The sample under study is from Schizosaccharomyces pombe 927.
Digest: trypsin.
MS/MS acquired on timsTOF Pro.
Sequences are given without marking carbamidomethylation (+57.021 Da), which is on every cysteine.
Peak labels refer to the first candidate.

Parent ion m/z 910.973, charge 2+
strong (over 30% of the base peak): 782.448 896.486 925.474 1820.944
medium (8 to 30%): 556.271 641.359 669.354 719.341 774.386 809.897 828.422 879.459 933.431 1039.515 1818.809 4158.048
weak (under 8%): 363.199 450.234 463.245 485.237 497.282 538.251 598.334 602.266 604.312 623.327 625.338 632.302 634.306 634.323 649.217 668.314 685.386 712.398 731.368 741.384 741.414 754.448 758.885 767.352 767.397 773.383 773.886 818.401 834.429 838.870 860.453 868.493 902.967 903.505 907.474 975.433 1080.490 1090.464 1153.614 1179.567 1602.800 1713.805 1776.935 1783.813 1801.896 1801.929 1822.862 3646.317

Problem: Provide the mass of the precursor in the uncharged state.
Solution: Applying (m/z − 1.00728) × 2 yields 1819.931 Da.

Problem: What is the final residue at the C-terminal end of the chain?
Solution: R (arginine).

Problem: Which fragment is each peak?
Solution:
* 363.199 = y3
* 450.234 = y4
* 634.323 = y6
* 731.368 = y7
* 828.422 = y8
* 925.474 = y9
* 463.245 = y9++
* 1039.515 = y10
* 556.271 = b6
* 669.354 = b7
* 782.448 = b8
* 896.486 = b9
* 907.474 = y9-H2O
* 767.397 = y15-H2O++
* 879.459 = b9-NH3
* 641.359 = a7
* 754.448 = a8
* 868.493 = a9
* 1820.944 = p
* 485.237 = internal PTASQ

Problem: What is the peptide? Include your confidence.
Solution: {"APTASQLLNPPPPSSSTR": "99%"}

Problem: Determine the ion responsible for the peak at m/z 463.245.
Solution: Peak m/z 463.245 -> y9++: the last 9 residues (PPPPSSSTR), charge 2+.

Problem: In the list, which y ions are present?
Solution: y3, y4, y6, y7, y8, y9 and y10.

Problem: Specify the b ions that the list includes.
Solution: b6, b7, b8 and b9.